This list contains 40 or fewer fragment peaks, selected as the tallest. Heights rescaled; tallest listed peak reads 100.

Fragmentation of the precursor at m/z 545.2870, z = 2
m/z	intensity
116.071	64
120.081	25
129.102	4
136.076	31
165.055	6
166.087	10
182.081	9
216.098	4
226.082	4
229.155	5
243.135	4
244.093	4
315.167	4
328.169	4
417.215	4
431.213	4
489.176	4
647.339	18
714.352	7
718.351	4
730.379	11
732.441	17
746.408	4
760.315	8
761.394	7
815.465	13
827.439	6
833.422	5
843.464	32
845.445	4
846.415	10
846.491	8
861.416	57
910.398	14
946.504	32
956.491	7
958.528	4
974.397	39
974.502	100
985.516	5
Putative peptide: MPVKEEFLP [0.99]
Chemical formula: C51H80N10O14S
Calculated mass: 1088.5576 Da
Error: +1.7 ppm
Cleavages seen: 5 of 8
Protein: Homeobox protein CDX-1 (CDX1, P47902)
Position in protein: 257-265
Taxon: Homo sapiens
Precursor neutral mass: 1088.559 Da
Fragment ions:
116.071	64	y1
120.081	25	F immonium
129.102	4	?
136.076	31	?
165.055	6	?
166.087	10	?
182.081	9	?
216.098	4	?
226.082	4	?
229.155	5	y2
243.135	4	?
244.093	4	?
315.167	4	?
328.169	4	b3
417.215	4	?
431.213	4	b7++
489.176	4	?
647.339	18	?
714.352	7	b6
718.351	4	?
730.379	11	PVKEEF internal
732.441	17	?
746.408	4	?
760.315	8	?
761.394	7	?
815.465	13	?
827.439	6	?
833.422	5	a7
843.464	32	y7-H2O
845.445	4	?
846.415	10	?
846.491	8	?
861.416	57	b7
910.398	14	?
946.504	32	a8
956.491	7	b8-H2O
958.528	4	y8
974.397	39	?
974.502	100	b8
985.516	5	?

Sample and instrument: Sample source (organism): Homo sapiens. The sample: material: primary tumor tissue (rectum); clinical group: rectum adenocarcinoma; extract: HLA class I peptides (W6/32 immunoprecipitation). No protease digestion was performed before the peptides were measured. The spectra were recorded on Orbitrap Ascend.